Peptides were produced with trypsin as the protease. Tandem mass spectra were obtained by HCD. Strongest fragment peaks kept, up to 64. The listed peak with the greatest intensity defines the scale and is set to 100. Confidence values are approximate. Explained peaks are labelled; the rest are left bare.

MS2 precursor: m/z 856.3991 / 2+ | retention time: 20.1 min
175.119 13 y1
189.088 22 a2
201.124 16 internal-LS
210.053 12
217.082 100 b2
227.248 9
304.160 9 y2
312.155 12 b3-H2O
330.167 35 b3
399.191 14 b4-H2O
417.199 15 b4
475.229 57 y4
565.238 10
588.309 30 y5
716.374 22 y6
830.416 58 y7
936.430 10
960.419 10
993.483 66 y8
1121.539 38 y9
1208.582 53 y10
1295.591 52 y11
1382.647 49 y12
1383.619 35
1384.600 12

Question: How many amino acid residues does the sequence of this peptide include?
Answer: It contains 15 residues.

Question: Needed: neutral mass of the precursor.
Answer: The expression (m/z − 1.00728) × 2 evaluates to 1710.784 Da.

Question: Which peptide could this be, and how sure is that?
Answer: SELSSSQYNQIGNER
Reliability: very strong

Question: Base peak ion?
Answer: Ion: b2. m/z: 217.082. Corresponds to the first 2 residues (SE), charge 1+.